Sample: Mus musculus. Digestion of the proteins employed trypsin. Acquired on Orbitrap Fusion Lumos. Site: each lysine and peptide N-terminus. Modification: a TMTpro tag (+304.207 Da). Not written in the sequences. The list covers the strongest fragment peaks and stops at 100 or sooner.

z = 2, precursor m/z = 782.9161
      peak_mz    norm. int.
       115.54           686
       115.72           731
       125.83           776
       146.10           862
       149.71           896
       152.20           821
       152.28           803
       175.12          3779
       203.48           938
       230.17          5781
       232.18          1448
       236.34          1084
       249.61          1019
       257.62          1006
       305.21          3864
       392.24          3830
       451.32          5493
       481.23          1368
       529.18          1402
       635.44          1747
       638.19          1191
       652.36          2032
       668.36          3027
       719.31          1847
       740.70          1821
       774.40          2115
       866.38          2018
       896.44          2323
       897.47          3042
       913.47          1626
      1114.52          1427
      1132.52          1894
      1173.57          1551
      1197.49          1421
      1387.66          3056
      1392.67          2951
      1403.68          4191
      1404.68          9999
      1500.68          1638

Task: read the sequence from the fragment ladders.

For precursor m/z 782.9161 and charge 2+: neutral mass 1563.818 Da.

Reading the y ions from the C-terminus, with water plus a proton (19.018) as the start:
y1 451.32: +432.30 = K(+304.21)
y? 897.47: +446.15 = a gap (residues unknown)
y? 1173.57: +276.10 = a gap that fits E + F (order open)
Delta (MH+ - last y): 391.25 = S with the terminal +304.21

b series, reading in from the N-terminus, initial value a proton (1.007):
b1 392.24: +391.23 = S with the terminal +304.21
b3 668.36: +276.12 = a gap that fits E + F (order open)
b5 896.44: +228.08 = a gap that fits M + P, or N + N (order open)
b? 1114.52: +218.08 = a gap that fits A + M(+15.99), or M + S (order open)
Mass difference, last b ion to MH+ minus H2O: 432.29 = K(+304.21)

Reading, N- to C-terminus: S<276.12><228.08><218.08>K (unresolved stretches are given as masses).

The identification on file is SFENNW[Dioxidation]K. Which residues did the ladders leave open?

The gap of 276.12 is FE, calculated 276.111.
The gap of 228.08 is NN, calculated 228.086.
The gap of 218.08 is W[Dioxidation], calculated 218.069.
Its calculated mass is 1563.818 Da, and the precursor gives 1563.818.

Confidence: 0.90
Fragment assignments: 305.21 whole tag, 392.24 b1, 451.32 y1, 652.36 y2-NH3, 668.36 b3, 774.40 prec-NH3++, 896.44 b5, 897.47 y4, 1114.52 b6, 1173.57 y6